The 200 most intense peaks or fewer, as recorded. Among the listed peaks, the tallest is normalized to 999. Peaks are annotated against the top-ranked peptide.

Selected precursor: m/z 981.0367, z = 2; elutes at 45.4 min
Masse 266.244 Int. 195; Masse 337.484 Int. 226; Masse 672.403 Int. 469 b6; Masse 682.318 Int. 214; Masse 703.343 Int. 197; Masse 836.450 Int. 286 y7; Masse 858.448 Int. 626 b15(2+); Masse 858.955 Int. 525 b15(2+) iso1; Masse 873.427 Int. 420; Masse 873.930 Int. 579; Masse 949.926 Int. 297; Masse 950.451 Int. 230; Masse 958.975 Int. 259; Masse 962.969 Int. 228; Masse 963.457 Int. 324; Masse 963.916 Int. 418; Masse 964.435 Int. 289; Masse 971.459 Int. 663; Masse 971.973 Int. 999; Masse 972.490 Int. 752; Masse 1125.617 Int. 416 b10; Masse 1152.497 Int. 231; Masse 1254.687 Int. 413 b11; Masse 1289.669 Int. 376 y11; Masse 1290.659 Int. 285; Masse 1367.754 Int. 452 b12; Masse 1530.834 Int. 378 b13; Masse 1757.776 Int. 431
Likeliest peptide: RTSLITPIQDEIYNAVK [fairly confident, 90%]
PTMs: none
Elemental formula: C87H145N23O28
Calculated monoisotopic mass: 1960.0629 Da
Mass error: -2.1 ppm
Explained intensity: 35%
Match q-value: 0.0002
Precursor neutral mass: 1960.059 Da
Residues whose order the peaks leave open: R1-T6, P7-D10, N14-A15, V16-K17

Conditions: Source species: Prevotella intermedia ATCC 25611 = DSM 20706. The sample: strain: ATCC 25611; medium: brain-heart infusion and tryptic soy broth with hemin, vitamin K and cysteine; time: 24 h growth. Peptides were produced with trypsin as the protease. Instrument used: Orbitrap Fusion Lumos. Fragmentation used: CID.